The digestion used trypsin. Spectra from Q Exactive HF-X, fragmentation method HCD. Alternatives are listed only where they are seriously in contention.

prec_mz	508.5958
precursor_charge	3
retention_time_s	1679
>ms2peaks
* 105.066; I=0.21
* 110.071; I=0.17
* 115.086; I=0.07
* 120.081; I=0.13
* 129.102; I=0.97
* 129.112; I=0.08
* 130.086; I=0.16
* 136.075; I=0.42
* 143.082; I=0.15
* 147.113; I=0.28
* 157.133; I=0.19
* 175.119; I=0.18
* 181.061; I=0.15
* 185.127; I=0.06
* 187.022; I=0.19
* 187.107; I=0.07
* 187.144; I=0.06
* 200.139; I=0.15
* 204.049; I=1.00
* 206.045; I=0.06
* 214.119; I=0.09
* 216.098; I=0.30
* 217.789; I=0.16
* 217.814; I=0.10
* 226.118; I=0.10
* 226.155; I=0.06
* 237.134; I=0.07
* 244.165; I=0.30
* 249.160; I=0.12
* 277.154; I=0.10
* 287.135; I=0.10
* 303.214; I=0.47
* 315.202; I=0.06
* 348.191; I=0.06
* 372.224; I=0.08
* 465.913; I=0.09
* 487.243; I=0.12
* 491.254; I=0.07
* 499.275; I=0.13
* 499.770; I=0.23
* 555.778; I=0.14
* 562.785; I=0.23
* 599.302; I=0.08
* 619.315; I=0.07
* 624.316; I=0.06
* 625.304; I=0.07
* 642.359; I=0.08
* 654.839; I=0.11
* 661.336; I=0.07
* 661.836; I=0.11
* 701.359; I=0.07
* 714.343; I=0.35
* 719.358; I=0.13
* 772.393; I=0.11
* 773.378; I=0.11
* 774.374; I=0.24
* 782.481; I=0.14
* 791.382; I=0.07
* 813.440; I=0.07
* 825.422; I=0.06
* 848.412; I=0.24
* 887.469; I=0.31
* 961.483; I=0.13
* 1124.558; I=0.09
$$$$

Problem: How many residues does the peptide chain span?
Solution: A total of 13 residues.

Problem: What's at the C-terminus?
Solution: The residue is lysine (K).

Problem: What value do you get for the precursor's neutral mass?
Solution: 1522.766 Da, which is the difference m/z − 1.00728 multiplied by 3.

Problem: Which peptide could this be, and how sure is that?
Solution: SQAIYLESKDNQK
Estimated confidence: confident

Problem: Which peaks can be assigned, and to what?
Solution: 129.102 is y1-H2O, 130.086 is y1-NH3, 136.075 is imm. Y, 147.113 is y1, 216.098 is b2, 287.135 is b3, 348.191 is internal-AIY, 562.785 is y9++, 619.315 is y10++, 625.304 is b11++, 654.839 is y11++, 701.359 is y6-H2O, 719.358 is y6, 848.412 is y7, 961.483 is y8, 1124.558 is y9